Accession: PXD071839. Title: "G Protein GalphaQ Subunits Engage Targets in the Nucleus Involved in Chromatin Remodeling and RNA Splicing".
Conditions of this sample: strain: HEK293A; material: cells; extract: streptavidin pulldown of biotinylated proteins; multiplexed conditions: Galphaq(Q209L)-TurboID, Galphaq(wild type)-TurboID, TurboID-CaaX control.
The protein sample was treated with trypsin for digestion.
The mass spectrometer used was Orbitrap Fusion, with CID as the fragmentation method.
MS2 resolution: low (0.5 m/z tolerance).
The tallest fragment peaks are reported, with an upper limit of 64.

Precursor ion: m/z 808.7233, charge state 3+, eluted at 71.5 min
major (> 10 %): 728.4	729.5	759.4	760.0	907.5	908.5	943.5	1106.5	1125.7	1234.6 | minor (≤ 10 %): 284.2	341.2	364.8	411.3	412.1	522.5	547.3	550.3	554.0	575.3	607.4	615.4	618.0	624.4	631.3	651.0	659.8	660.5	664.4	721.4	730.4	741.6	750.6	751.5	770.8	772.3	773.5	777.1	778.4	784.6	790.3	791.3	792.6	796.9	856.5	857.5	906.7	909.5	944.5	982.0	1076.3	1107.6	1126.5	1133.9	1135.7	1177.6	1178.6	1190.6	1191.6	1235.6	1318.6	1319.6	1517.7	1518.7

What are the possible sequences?
[+304.2071]-SSAGGGGEPGEGAYSQPGYHVR (99%)

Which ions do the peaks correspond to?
[(364.8, "y6^2"), (411.3, "y3"), (550.3, "b3"), (607.4, "b4"), (615.4, "b12-18^2"), (618.0, "y11^2"), (624.4, "b12^2"), (631.3, "y5"), (651.0, "b13-18^2"), (659.8, "b13^2"), (664.4, "b5"), (721.4, "b6"), (728.4, "y6"), (729.5, "y6 iso1"), (741.6, "b14^2"), (750.6, "y14-18^2"), (759.4, "y14^2"), (778.4, "b7"), (856.5, "y7"), (857.5, "y7 iso1"), (907.5, "b8"), (908.5, "b8 iso1"), (943.5, "y8"), (944.5, "y8 iso1"), (1076.3, "b20^2"), (1106.5, "y9"), (1107.6, "y9 iso1"), (1125.7, "b21^2"), (1177.6, "y10"), (1178.6, "y10 iso1"), (1190.6, "b11"), (1191.6, "b11 iso1"), (1234.6, "y11"), (1235.6, "y11 iso1"), (1318.6, "b13"), (1319.6, "b13 iso1"), (1517.7, "y14"), (1518.7, "y14 iso1")]

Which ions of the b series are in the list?
b3, b4, b5, b6, b7, b8, b11, b12, b13, b14, b20 and b21.

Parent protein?
Ankyrin repeat domain-containing protein 26 (ANKRD26, Q9UPS8), residues 22 to 43.